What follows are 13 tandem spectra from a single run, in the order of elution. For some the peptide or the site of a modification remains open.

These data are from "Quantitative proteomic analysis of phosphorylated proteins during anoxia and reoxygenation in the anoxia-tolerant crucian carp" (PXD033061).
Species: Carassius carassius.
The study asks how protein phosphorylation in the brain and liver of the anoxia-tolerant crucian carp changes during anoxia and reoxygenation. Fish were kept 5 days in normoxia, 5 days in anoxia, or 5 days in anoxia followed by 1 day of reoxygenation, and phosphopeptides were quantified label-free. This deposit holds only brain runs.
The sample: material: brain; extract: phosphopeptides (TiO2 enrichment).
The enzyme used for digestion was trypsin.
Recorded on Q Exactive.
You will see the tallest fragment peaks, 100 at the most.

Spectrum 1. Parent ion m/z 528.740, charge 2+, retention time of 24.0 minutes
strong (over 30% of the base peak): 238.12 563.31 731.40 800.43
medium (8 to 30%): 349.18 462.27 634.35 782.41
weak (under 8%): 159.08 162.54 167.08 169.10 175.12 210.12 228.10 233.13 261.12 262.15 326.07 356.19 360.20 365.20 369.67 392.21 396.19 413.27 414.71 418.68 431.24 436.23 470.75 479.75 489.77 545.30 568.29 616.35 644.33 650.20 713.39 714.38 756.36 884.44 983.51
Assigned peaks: y1 = 175.12, y2 = 262.15, y3 = 349.18, y4 = 462.27, y5 = 563.31, y6 = 634.35, y7 = 731.40, b2 = 159.08, b3 = 326.07, y5-H2O = 545.30, y6-H2O = 616.35, y7-H2O = 713.39, y7-NH3 = 714.38, y8-H3PO4 = 800.43, y9-H3PO4++ = 436.23, b3-H3PO4 = 228.10, b5-H3PO4 = 396.19, parent-H3PO4++ = 479.75, internal PA = 169.10
Ranking:
* SAS(+79.97)PATLSSR [0.99]
Order not shown by the fragments: S1-A2

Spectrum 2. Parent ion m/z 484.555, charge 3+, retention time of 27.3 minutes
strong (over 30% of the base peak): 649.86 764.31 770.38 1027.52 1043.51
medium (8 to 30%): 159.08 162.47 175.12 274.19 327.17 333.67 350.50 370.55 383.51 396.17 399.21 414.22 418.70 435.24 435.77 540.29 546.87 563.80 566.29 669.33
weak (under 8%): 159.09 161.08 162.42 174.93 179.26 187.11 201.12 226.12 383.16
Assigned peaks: y1 = 175.12, y2 = 274.19, y4 = 540.29, y5 = 669.33, y6 = 770.38, y9 = 1027.52, y10++ = 563.80, b2 = 159.08, b4-H3PO4 = 327.17, internal TV = 201.12
Ranking:
* TGS(+79.97)VGTVTEHEVR [0.70]
* T(+79.97)GSVGTVTEHEVR [0.25]

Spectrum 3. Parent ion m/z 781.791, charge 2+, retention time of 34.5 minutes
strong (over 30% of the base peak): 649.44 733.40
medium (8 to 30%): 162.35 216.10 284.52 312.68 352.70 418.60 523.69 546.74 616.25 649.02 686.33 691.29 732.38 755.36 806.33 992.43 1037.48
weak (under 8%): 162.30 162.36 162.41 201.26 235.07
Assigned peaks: y6 = 691.29, y7 = 806.33, b2 = 216.10
Ranking:
* SQSS(+79.97)TWDSGEENR [0.50]
* SQS(+79.97)STWDSGEENR [0.25]
* SQSST(+79.97)WDSGEENR [0.15]

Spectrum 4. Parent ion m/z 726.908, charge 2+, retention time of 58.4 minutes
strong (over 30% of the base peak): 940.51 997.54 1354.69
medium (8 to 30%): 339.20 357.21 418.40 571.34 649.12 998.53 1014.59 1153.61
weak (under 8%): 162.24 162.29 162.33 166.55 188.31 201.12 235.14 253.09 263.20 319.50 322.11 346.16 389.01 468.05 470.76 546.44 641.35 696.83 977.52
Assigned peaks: y5 = 571.34, y9 = 940.51, y9++ = 470.76, y10 = 997.54, y12 = 1153.61, b2 = 201.12, b4 = 357.21, b4-H2O = 339.20
Ranking:
* VTVGVGPSNAPVEVK [0.90]
Order not shown by the fragments: V1-T2, P7-A10, P11-K15

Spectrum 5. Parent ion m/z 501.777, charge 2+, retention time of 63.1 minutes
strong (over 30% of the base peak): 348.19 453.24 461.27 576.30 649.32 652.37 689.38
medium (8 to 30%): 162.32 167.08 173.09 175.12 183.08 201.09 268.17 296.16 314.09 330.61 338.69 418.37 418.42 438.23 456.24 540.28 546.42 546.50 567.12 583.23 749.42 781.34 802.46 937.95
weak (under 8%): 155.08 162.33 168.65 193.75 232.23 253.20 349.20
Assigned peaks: y4 = 348.19, y5 = 461.27, y6 = 576.30, y7 = 689.38, y8 = 802.46, b2 = 201.09, b2-H2O = 183.08, b3-H2O = 296.16, a2 = 173.09
Ranking:
* EAILDLGSGK [0.99]
Order not shown by the fragments: E1-A2, G7-K10

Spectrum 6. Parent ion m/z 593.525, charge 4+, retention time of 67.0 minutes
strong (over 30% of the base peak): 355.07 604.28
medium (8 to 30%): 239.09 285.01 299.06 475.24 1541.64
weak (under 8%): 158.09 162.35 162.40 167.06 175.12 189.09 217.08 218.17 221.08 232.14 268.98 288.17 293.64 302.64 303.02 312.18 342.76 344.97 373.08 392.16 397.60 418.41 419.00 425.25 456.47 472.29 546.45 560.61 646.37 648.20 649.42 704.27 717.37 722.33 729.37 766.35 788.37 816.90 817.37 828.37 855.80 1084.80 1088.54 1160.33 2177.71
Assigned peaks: y1 = 175.12, y2 = 312.18, y3 = 475.24, y4 = 604.28, y4++ = 302.64, y5 = 717.37, y13++ = 816.90, b13 = 1541.64, y1-NH3 = 158.09, y4-H2O++ = 293.64, b4-H3PO4 = 425.25, b13-H3PO4++ = 722.33
Ranking:
* KNS(+79.97)ISEVSDKEEDLLEYHR [0.50]
* KNSIS(+79.97)EVSDKEEDLLEYHR [0.35]
* KNSISEVS(+79.97)DKEEDLLEYHR [0.05]

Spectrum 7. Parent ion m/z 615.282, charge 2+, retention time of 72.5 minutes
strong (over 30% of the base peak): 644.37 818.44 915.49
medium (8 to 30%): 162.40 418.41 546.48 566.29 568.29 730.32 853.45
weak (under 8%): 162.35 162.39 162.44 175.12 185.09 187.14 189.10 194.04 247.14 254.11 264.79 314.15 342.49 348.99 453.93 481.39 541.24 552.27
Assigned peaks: y1 = 175.12, y6 = 644.37, y8 = 818.44, y9 = 915.49, b3-H3PO4 = 314.15, parent-H3PO4++ = 566.29, internal PS = 185.09
Ranking:
* S(+79.97)FPSSPGLTTR [0.90]
Order not shown by the fragments: S1-F2, P6-T10

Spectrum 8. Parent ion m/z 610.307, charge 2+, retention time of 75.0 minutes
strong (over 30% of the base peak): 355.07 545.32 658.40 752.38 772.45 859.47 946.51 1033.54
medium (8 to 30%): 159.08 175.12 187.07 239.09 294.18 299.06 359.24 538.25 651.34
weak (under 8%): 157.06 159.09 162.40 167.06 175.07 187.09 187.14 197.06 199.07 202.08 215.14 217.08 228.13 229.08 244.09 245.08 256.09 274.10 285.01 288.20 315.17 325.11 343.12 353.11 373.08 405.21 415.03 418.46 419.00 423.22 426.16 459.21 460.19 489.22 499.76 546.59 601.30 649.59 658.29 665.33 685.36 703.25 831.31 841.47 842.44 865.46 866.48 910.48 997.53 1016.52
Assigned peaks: y1 = 175.12, y2 = 288.20, y3 = 359.24, y4 = 545.32, y5 = 658.40, y6 = 772.45, y7 = 859.47, y8 = 946.51, y9 = 1033.54, b2 = 187.07, b3 = 274.10, y7-H2O = 841.47, y9-NH3 = 1016.52, b3-H2O = 256.09, b4-H2O = 343.12, a2 = 159.08, parent-H2O++ = 601.30, internal SS-H2O = 157.06, internal SS = 175.07, internal ES-H2O = 199.07, internal SN = 202.08, internal ES = 217.08, internal NL = 228.13, internal SNL = 315.17, Imm-W = 159.09
Ranking:
* GESSSNLWALR [0.99]
Order not shown by the fragments: G1-E2

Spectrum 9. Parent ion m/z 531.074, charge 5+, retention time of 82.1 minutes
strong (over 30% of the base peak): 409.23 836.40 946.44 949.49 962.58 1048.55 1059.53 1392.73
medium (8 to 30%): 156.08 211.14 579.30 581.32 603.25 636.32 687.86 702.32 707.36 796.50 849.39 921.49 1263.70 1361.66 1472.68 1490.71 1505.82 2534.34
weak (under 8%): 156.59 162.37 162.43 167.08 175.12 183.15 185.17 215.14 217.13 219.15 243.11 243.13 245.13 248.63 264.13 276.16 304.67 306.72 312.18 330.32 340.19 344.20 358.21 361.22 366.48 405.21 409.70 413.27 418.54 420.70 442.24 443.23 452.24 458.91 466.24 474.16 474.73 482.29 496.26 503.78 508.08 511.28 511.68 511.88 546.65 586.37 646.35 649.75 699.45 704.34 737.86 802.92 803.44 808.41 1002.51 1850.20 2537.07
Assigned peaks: y1 = 175.12, y2 = 312.18, y2++ = 156.59, y3 = 409.23, y4 = 496.26, y4++ = 248.63, y12 = 1361.66, y13 = 1490.71, b4 = 442.24, b5 = 579.30, b6 = 636.32, b7 = 707.36, b8 = 836.40, b9 = 949.49, b10 = 1048.55, b11++ = 581.32, y12-H3PO4 = 1263.70, y13-H3PO4 = 1392.73, y13-H2O = 1472.68, y14-H3PO4 = 1505.82, b8-H2O++ = 409.70, b9-H2O++ = 466.24, b13-NH3++ = 687.86, a8 = 808.41, a9 = 921.49, internal TL = 215.14, internal EI = 243.13
Ranking:
* ARVDHGAEIVIETLRLSGGT(+79.97)SPHR [0.40]
* ARVDHGAEIVIETLRLS(+79.97)GGTSPHR [0.40]
* ARVDHGAEIVIET(+79.97)LRLSGGTSPHR [0.15]

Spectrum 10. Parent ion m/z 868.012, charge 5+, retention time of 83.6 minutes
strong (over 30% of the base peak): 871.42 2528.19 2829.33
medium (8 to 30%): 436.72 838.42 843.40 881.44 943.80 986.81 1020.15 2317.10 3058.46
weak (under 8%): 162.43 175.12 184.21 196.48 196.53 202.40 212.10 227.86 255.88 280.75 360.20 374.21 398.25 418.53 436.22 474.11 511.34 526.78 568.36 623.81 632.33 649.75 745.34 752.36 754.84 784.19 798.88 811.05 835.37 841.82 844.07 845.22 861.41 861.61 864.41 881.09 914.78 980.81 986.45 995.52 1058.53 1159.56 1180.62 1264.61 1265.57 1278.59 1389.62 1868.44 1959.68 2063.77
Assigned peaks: y1 = 175.12, y6++ = 374.21, y12 = 1389.62, y20 = 2317.10, y21+++ = 811.05, y22 = 2528.19, y22++ = 1264.61, y22+++ = 843.40, y23+++ = 881.09, y24+++ = 914.78, y25 = 2829.33, y25+++ = 943.80, y27 = 3058.46, y27+++ = 1020.15, b3 = 398.25, b4 = 511.34, b5 = 568.36, b11 = 1278.59, b28+++ = 1058.53, b9-H3PO4 = 995.52, b10-H3PO4++ = 526.78, b11-H3PO4 = 1180.62, b13-H2O++ = 745.34, parent-H2O^5 = 864.41, internal PN = 212.10
Ranking:
* RLQLGTS(+79.97)QEGQTQSTLPNPC(+57.02)HGHLLLPEGDEDESSLRR [0.50]
* RLQLGT(+79.97)SQEGQTQSTLPNPC(+57.02)HGHLLLPEGDEDESSLRR [0.35]

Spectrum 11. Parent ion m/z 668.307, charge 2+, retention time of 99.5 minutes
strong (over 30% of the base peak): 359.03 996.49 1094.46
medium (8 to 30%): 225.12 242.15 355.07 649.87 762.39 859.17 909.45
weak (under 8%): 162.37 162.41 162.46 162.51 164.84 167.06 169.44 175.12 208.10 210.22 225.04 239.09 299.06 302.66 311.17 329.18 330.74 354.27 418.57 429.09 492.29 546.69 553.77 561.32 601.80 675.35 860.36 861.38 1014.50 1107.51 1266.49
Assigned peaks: y1 = 175.12, y4 = 492.29, y7 = 860.36, y9 = 1094.46, b2 = 242.15, b3 = 329.18, y5-H3PO4 = 561.32, y7-H3PO4 = 762.39, y8-H3PO4 = 909.45, y9-H3PO4 = 996.49, b2-NH3 = 225.12, b3-H2O = 311.17
Ranking:
* LQSFSNS(+79.97)FGIR [0.95]
Order not shown by the fragments: L1-Q2, S5-S7, F8-I10

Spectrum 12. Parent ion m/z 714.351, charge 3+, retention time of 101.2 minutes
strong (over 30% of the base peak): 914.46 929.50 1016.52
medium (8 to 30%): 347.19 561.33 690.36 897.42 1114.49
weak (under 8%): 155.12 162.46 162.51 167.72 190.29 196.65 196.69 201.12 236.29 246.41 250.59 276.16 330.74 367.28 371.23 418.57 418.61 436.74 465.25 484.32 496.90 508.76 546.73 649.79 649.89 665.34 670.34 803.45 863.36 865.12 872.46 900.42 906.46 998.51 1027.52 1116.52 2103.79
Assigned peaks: y2 = 276.16, y3 = 347.19, y5 = 561.33, y6 = 690.36, y7 = 803.45, y10 = 1114.49, b3 = 371.23, b4 = 484.32, b8 = 914.46, b9 = 1027.52, y8-H3PO4 = 872.46, y8-H3PO4++ = 436.74, y9-H3PO4 = 929.50, y9-H3PO4++ = 465.25, y10-H3PO4 = 1016.52, y10-H3PO4++ = 508.76, b8-NH3 = 897.42, internal LS = 201.12
Ranking:
* KLELSDNNISGS(+79.97)LETLAEK [0.99]
Order not shown by the fragments: K1-E3, S5-N8, S10-S12, T15-L16, E18-K19

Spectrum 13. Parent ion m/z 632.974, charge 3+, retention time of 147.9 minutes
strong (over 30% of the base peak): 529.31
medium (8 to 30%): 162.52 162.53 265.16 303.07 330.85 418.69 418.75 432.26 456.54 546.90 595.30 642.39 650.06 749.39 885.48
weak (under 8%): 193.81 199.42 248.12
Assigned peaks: y4 = 432.26, y5 = 529.31, y5++ = 265.16, y6 = 642.39, y9 = 885.48
Ranking:
* ATT(+79.97)PSVDLFGADLPAVSR [0.30]
* ATTPS(+79.97)VDLFGADLPAVSR [0.20]
* AT(+79.97)TPSVDLFGADLPAVSR [0.10]